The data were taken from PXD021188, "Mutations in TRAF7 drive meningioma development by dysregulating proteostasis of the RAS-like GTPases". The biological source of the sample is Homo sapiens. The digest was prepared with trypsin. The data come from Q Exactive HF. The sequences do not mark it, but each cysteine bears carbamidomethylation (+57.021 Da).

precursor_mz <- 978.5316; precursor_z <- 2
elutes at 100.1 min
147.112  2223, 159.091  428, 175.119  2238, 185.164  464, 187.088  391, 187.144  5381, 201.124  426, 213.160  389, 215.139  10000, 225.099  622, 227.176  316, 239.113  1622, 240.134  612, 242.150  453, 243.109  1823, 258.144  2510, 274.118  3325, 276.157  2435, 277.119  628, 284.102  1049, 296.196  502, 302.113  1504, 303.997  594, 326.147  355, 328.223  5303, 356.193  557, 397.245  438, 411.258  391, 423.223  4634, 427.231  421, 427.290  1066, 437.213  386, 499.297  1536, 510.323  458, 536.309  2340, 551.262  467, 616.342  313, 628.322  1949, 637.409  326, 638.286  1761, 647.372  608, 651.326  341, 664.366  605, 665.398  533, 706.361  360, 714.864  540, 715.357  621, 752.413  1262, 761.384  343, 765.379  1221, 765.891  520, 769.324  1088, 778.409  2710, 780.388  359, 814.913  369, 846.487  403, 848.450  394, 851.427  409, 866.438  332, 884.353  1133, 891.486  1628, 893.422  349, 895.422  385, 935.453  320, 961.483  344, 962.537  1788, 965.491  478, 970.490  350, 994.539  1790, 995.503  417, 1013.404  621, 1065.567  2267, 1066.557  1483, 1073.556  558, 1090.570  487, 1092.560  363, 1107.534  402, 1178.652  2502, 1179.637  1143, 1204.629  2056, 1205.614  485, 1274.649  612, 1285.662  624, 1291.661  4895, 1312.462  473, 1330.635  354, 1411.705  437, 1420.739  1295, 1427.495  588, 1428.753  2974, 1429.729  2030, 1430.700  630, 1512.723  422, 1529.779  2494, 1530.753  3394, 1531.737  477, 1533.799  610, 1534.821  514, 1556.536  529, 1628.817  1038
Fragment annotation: 147.112 (y_1+), 185.164 (internal IV-CO), 187.144 (a_2+), 201.124 (internal VT), 213.160 (internal IV), 215.139 (b_2+), 225.099 (internal HS), 227.176 (internal LI), 239.113 (internal TH), 242.150 (internal QL), 243.109 (internal NQ), 258.144 (y_2-H2O+), 276.157 (y_2+), 277.119 (internal FE), 326.147 (internal THS), 328.223 (b_3+), 356.193 (internal LNQ), 423.223 (y_3+), 427.231 (internal NQAL), 427.290 (b_4+), 510.323 (b_5-H2O+), 536.309 (y_4+), 664.366 (y_5+), 665.398 (b_6+), 706.361 (y_12-NH3++), 714.864 (y_12++), 761.384 (y_6-NH3+), 765.379 (y_13++), 778.409 (y_6+), 814.913 (y_14++), 848.450 (b_8-H2O+), 891.486 (y_7+), 962.537 (y_8+), 994.539 (b_9+), 1065.567 (b_10+), 1073.556 (y_9-NH3+), 1178.652 (b_11+), 1204.629 (y_10+), 1274.649 (y_11-NH3+), 1291.661 (y_11+), 1411.705 (y_12-NH3+), 1420.739 (b_13+), 1512.723 (y_13-NH3+), 1529.779 (y_13+), 1628.817 (y_14+)
Leading candidate: TLIVTHSNQALNQLFEK
Chance of being right: 0.99
Modifications: none
Molecular formula: C87H142N24O27
Monoisotopic mass: 1955.0476 Da
Precursor mass error: +0.5 ppm
Share of listed intensity explained: 62%
Cleavages seen: 14 of 16
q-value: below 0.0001
Organism: Homo sapiens
Precursor neutral mass: 1955.049 Da